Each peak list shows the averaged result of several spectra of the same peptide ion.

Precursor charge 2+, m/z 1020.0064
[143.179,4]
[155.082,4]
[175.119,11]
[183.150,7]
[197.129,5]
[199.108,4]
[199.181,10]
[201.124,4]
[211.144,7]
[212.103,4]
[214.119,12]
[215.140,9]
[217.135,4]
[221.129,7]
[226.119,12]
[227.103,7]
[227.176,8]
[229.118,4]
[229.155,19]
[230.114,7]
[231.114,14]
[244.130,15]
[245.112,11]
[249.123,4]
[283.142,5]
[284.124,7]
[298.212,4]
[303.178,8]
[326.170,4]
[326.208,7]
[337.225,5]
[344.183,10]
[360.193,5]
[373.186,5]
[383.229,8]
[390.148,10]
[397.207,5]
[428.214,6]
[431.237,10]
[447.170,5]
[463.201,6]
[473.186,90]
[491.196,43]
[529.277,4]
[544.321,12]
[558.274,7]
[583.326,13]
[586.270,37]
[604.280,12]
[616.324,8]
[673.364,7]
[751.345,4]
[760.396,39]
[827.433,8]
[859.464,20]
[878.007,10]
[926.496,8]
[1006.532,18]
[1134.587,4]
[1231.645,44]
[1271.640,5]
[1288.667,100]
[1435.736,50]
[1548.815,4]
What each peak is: 155.082 is GP internal, 175.119 is y1+, 197.129 is TL-H2O internal, 215.140 is TL internal, 221.129 is FT-CO internal, 226.119 is PQ internal, 231.114 is FT-H2O internal, 249.123 is FT internal, 283.142 is GPQ internal, 303.178 is y2+, 373.186 is PQF internal, 390.148 is b3+, 431.237 is y3+, 463.201 is a4+, 473.186 is b4-H2O+, 491.196 is b4+, 544.321 is y4+, 586.270 is b5-H2O+, 604.280 is b5+, 616.324 is y10++, 673.364 is y5+, 751.345 is b6+, 760.396 is y6+, 859.464 is y7+, 1006.532 is y8+, 1134.587 is y9+, 1231.645 is y10+, 1271.640 is y11-NH3+, 1288.667 is y11+, 1435.736 is y12+, 1548.815 is y13+
Suggested sequence: E[Glu->pyro-Glu]MFTLFGPQFVSELQQR (very strong, 99%)
Modifications: cyclisation to pyroglutamate on E1; Calculated monoisotopic mass: 2037.9982 Da; Bond coverage: 14 of 16

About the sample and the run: Sample origin: Escherichia coli. Peptides were fragmented with HCD.